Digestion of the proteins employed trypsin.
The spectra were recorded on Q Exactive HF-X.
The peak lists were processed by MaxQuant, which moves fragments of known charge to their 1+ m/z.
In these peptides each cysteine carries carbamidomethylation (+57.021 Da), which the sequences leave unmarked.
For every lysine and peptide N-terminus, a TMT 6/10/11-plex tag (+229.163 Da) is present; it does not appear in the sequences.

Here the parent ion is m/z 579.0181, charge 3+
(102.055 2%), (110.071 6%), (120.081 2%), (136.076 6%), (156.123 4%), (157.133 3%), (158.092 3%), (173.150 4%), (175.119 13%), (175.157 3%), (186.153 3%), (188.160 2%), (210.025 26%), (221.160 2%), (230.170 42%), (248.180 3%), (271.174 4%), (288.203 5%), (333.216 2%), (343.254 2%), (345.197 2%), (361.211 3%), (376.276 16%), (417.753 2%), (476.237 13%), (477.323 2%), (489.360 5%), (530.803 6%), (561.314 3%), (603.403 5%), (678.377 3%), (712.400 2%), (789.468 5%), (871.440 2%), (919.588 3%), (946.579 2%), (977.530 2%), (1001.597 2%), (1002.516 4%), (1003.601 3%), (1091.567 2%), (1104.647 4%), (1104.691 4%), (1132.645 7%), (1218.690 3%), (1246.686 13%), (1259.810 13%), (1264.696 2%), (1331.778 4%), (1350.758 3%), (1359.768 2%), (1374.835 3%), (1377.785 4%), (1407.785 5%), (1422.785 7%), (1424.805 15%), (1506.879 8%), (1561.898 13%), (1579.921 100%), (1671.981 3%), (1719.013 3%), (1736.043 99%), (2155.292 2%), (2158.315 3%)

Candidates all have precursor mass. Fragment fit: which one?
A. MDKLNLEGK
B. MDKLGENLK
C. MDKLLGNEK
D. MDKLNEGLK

Select B (MDKLGENLK). Totals of matched b and y ions: 8 for A, 13 for B, 8 for C and 10 for D.

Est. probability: 99%
Annotated peaks:
whole tag: 230.170
y1: 376.276
b2: 476.237
b7: 1246.686
y7: 1259.810
b6: 1132.645
y2: 489.360
y5: 789.468
y3: 603.403
a6: 1104.647
a8: 1331.778
a7: 1218.690
y8: 1374.835
b1: 361.211
b5: 1003.601
E immonium: 102.055
b4: 946.579
b8: 1359.768
a1: 333.216